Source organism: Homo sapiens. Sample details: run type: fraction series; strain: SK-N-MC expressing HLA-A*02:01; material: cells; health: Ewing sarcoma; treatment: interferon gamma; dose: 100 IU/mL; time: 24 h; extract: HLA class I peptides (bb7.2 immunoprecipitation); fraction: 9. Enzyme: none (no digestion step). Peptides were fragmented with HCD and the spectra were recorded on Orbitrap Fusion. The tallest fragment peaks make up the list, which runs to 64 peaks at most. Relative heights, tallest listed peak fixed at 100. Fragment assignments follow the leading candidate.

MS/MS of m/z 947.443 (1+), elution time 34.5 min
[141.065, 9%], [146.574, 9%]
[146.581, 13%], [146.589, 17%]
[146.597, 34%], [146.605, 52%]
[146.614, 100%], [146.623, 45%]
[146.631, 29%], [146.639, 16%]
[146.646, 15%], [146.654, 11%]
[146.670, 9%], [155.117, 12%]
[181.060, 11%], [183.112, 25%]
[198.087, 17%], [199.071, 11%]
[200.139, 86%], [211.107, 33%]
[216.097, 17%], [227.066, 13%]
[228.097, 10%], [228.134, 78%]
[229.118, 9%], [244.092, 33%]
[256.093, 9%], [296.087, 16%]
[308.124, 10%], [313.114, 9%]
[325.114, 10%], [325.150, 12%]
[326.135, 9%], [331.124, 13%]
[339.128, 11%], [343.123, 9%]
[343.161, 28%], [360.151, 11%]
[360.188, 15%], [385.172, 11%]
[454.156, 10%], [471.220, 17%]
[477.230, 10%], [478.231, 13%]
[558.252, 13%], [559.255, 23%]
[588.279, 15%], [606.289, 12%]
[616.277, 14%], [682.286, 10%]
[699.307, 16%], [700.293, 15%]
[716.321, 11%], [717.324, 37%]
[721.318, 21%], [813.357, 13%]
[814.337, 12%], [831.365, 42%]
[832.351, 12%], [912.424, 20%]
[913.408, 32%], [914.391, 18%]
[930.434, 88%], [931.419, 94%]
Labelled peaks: y5 = 477.230, b2 = 228.134, b3 = 343.161, b4 = 471.220, b5 = 558.252, b7 = 716.321, a2 = 200.139, internal-DQS-18 = 313.114, internal-DQS = 331.124, internal-SGTN = 360.151
Putative IDs:
#1 NLDQSGTNV [near certain]
Chemical formula: C37H62N12O17 | Calculated mass: 946.4356 Da | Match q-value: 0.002 | Protein: Apolipoprotein L2 (APOL2, Q9BQE5) | Organism: Homo sapiens | Precursor neutral mass: 946.436 Da